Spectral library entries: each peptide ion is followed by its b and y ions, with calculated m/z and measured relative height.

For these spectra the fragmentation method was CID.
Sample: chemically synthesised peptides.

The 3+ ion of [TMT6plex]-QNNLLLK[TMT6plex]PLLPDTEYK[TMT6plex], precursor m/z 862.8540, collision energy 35
376.276 = 15 (y(1))
442.732 = 2 (y(5) 2+)
472.272 = 2 (b(2))
491.258 = 3 (y(6) 2+)
539.339 = 15 (y(2))
586.315 = 6 (b(3))
604.342 = 1 (y(8) 2+)
641.916 = 75 (b(7) 2+)
652.869 = 4 (y(9) 2+)
668.382 = 6 (y(3))
690.442 = 5 (b(8) 2+)
699.399 = 6 (b(4))
746.984 = 49 (b(9) 2+)
769.429 = 50 (y(4))
803.526 = 55 (b(10) 2+)
812.483 = 14 (b(5))
831.498 = 24 (y(10) 2+)
884.456 = 6 (y(5))
888.040 = 7 (y(11) 2+)
909.566 = 61 (b(12) 2+)
925.567 = 12 (b(6))
944.582 = 11 (y(12) 2+)
960.090 = 4 (b(13) 2+)
981.509 = 100 (y(6))
1001.124 = 6 (y(13) 2+)
1024.611 = 12 (b(14) 2+)
1058.145 = 7 (y(14) 2+)
1094.593 = 15 (y(7))
1106.143 = 11 (b(15) 2+)
1115.167 = 4 (y(15) 2+)
1207.677 = 8 (y(8))
1282.825 = 8 (b(7))
1304.730 = 52 (y(9))
1606.046 = 2 (b(10))
1661.988 = 2 (y(10))

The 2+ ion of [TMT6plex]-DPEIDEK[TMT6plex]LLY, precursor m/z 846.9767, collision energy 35
345.197 = 61 (b(1))
442.250 = 1 (b(2))
571.292 = 18 (b(3))
643.356 = 34 (b(7) 2+)
674.882 = 5 (y(9) 2+)
684.377 = 8 (b(4))
699.898 = 71 (b(8) 2+)
756.440 = 100 (b(9) 2+)
765.507 = 33 (y(4))
799.404 = 68 (b(5))
894.550 = 60 (y(5))
928.446 = 13 (b(6))
1009.577 = 14 (y(6))
1122.661 = 14 (y(7))
1251.703 = 2 (y(8))
1348.756 = 92 (y(9))

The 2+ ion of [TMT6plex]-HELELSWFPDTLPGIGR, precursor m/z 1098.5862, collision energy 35
345.224 = 5 (y(3))
367.229 = 11 (b(1))
463.259 = 3 (y(9) 2+)
496.272 = 25 (b(2))
499.299 = 28 (y(5))
609.356 = 17 (b(3))
612.383 = 8 (y(6))
629.833 = 1 (y(11) 2+)
713.430 = 100 (y(7))
738.398 = 60 (b(4))
794.412 = 2 (y(14) 2+)
828.457 = 15 (y(8))
849.440 = 1 (b(12) 2+)
851.482 = 51 (b(5))
925.510 = 79 (y(9))
926.478 = 35 (b(14) 2+)
938.514 = 26 (b(6))
983.020 = 3 (b(15) 2+)
1011.530 = 6 (b(16) 2+)
1072.579 = 41 (y(10))
1124.594 = 13 (b(7))
1258.658 = 25 (y(11))
1271.662 = 45 (b(8))
1345.690 = 37 (y(12))
1368.715 = 3 (b(9))
1458.774 = 23 (y(13))
1483.742 = 44 (b(10))
1584.790 = 2 (b(11))
1587.817 = 11 (y(14))
1697.874 = 9 (b(12))
1700.901 = 17 (y(15))
1829.943 = 8 (y(16))
1851.948 = 2 (b(14))
1965.032 = 1 (b(15))